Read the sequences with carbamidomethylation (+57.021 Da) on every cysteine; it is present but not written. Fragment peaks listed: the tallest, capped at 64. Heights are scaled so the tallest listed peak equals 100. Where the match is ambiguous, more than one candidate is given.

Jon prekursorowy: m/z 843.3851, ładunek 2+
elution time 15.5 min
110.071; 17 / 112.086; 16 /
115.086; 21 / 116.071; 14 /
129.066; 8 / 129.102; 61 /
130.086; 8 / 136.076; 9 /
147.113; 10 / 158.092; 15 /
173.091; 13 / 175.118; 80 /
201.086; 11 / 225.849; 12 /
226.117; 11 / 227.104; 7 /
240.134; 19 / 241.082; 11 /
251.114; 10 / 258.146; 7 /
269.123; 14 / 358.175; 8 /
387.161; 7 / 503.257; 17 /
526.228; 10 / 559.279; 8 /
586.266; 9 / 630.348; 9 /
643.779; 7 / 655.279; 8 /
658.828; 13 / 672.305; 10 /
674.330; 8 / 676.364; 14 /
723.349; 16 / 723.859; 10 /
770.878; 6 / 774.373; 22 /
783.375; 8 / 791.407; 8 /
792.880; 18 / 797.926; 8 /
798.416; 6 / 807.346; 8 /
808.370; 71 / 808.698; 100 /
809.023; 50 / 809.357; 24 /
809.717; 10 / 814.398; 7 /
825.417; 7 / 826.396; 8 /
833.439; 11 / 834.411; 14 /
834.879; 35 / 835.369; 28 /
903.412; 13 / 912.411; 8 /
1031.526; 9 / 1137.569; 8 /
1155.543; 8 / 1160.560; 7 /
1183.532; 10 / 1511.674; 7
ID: (pyro)-QEEREKEAAEQAER
Match confidence: 99%
Precursor mass error: -5.7 ppm; Bond coverage: 8 of 13; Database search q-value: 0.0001; Measured neutral mass: 1684.756 Da; Residues whose order the peaks leave open: Q1-E2, A8-E10, Q11-E13
Annotated peaks: 175.118 = y1; 834.879 = p-NH3 2+; 774.373 = y7; 503.257 = y4; 112.086 = imm(R-NH3); 723.349 = y12 2+; 158.092 = y1-NH3; 658.828 = y11 2+; 903.412 = y8; 241.082 = b2; 1183.532 = b10; 526.228 = b4; 1031.526 = y9; 783.375 = b6; 655.279 = b5; 912.411 = b7; 358.175 = y3-NH3; 1511.674 = b13; 1160.560 = y10

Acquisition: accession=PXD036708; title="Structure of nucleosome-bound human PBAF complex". Sampled organism(s): Homo sapiens. Conditions of this sample: strain: Expi293F; material: purified recombinant PBAF complex bound to acetylated nucleosome; treatment: DSS cross-linking with ADP-BeF3. The protein sample was treated with trypsin for digestion. Acquisition: HCD on Q Exactive.